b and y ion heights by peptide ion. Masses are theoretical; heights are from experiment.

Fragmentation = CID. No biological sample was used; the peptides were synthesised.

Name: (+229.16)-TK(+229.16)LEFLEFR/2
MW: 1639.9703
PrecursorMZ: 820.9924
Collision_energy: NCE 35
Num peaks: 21
322.187 72 y2
331.218 3 b1
451.230 3 y3
465.805 21 b4++
539.339 25 b5++
564.314 6 y4
595.881 23 b6++
655.887 18 y8++
660.402 82 b7++
688.476 18 b2
711.382 61 y5
733.937 39 b8++
801.560 16 b3
840.425 9 y6
930.602 59 b4
953.509 13 y7
1077.671 18 b5
1190.755 24 b6
1310.767 9 y8
1319.797 100 b7
1466.866 21 b8

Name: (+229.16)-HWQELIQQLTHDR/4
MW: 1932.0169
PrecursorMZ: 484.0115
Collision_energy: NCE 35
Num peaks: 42
175.119 13 y1
184.118 1 b1++
214.106 7 y3++
257.137 6 y6+++
264.630 11 y4++
277.158 13 b2++
290.146 8 y2
321.172 6 y5++
337.517 1 y8+++
341.187 48 b3++
367.229 78 b1
375.212 1 y9+++
385.201 4 y6++
405.708 59 b4++
418.226 2 y10+++
427.205 38 y3
449.230 13 y7++
460.913 2 y11+++
462.250 73 b5++
505.773 43 y8++
518.792 36 b6++
522.939 12 y12+++
528.253 100 y4
548.633 3 b11+++
553.308 26 b2
562.315 38 y9++
582.822 48 b7++
586.976 16 b12+++
626.836 91 y10++
641.337 31 y5
646.851 59 b8++
681.367 9 b3
690.865 19 y11++
703.393 5 b9++
753.917 1 b10++
769.395 15 y6
783.905 2 y12++
810.410 6 b4
879.960 2 b12++
897.454 4 y7
923.494 9 b5
1036.578 8 b6

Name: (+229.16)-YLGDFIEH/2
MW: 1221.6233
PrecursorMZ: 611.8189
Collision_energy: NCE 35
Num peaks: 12
285.119 11 y2
393.234 3 b1
398.203 3 y3
506.318 3 b2
545.272 24 y4
563.339 4 b3
678.366 44 b4
717.320 2 y6
825.434 28 b5
830.404 3 y7
938.518 49 b6
1067.561 100 b7

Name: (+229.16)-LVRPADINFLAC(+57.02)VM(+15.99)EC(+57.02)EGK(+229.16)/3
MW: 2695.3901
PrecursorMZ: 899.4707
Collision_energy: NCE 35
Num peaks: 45
343.254 7 b1
361.689 4 y4++
376.276 25 y1
383.760 4 b5++
433.297 50 y2
441.274 54 b6++
442.323 11 b2
499.728 7 y6++
549.262 7 y7++
554.837 29 b8++
562.340 36 y3
598.424 11 b3
628.372 46 b9++
629.277 18 y8++
664.796 7 y9++
684.914 89 b10++
720.432 71 b11++
721.338 75 y10++
722.370 61 y4
794.872 11 y11++
800.448 100 b12++
849.982 75 b13++
851.413 46 y5
851.894 25 y12++
881.541 36 b6
923.499 36 b14++
988.021 46 b15++
994.625 7 b7
998.448 43 y6
1001.468 11 y15++
1068.036 18 b16++
1097.517 21 y7
1108.668 11 b8
1128.045 7 y17++
1132.557 36 b17++
1161.068 14 b18++
1177.579 7 y18++
1255.736 14 b9
1257.547 25 y8
1328.585 21 y9
1368.820 18 b10
1439.857 25 b11
1441.669 7 y10
1698.956 7 b13
1815.864 7 y13

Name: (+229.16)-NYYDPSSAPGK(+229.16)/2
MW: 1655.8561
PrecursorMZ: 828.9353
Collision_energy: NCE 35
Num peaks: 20
344.213 3 b1
344.713 1 y5++
376.276 6 y1
433.297 2 y2
507.276 7 b2
530.350 29 y3
601.387 6 y4
657.332 1 y10++
670.340 10 b3
688.419 4 y5
775.451 10 y6
785.367 100 b4
872.504 82 y7
969.452 2 b6
987.531 5 y8
1056.484 3 b7
1127.521 6 b8
1150.594 5 y9
1281.595 2 b10
1313.657 2 y10

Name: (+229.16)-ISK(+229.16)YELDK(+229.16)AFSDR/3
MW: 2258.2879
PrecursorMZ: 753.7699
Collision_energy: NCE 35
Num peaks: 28
343.254 2 b1
475.807 2 b4++
476.774 31 y6++
524.246 2 y4
534.288 2 y7++
540.329 9 b5++
590.830 9 y8++
595.283 3 y5
596.871 3 b6++
654.384 21 b7++
655.351 3 y9++
736.883 2 y10++
787.544 2 b3
833.013 5 b8++
868.532 5 b9++
915.512 1 y11++
942.066 4 b10++
950.608 4 b4
952.541 12 y6
959.028 10 y12++
985.582 2 b11++
1043.095 100 b12++
1067.568 2 y7
1079.650 6 b5
1180.652 2 y8
1192.734 1 b6
1307.761 18 b7
1309.695 2 y9

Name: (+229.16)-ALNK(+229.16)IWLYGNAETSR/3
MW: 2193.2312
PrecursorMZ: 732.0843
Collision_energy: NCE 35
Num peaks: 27
301.207 8 b1
363.199 14 y3
414.291 5 b2
443.300 47 b4++
492.241 4 y4
499.842 45 b5++
528.334 8 b3
563.278 8 y5
592.881 97 b6++
649.423 100 b7++
677.321 5 y6
759.466 13 b9++
816.487 27 b10++
833.959 5 y12++
852.006 26 b11++
885.592 4 b4
890.981 14 y13++
897.406 49 y8
916.527 48 b12++
947.523 29 y14++
967.051 8 b13++
998.676 8 b5
1010.490 64 y9
1184.756 1 b6
1196.569 27 y10
1297.840 1 b7
1309.654 8 y11

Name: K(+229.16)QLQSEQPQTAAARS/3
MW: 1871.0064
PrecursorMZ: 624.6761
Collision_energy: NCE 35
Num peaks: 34
262.151 8 y2
300.208 4 b3++
333.188 15 y3
352.688 1 y7++
364.237 6 b4++
401.214 21 y8++
404.225 23 y4
407.753 8 b5++
465.244 6 y9++
472.274 25 b6++
475.262 9 y5
486.324 12 b2
529.765 7 y10++
536.303 100 b7++
573.281 12 y11++
576.310 12 y6
584.830 7 b8++
599.408 8 b3
637.310 3 y12++
648.859 12 b9++
693.852 6 y13++
699.383 15 b10++
704.369 2 y7
727.466 19 b4
734.901 37 b11++
770.420 44 b12++
801.421 60 y8
805.939 36 b13++
814.498 4 b5
929.480 11 y9
943.541 7 b6
1058.522 4 y10
1071.600 13 b7
1145.555 4 y11

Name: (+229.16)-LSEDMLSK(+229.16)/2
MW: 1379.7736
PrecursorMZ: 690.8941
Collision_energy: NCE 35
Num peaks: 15
343.254 22 b1
376.276 21 y1
430.286 9 b2
463.308 30 y2
476.255 5 y6++
559.329 20 b3
576.392 20 y3
674.356 100 b4
707.432 89 y4
805.396 21 b5
822.459 26 y5
918.480 23 b6
951.502 12 y6
1005.512 14 b7
1038.534 49 y7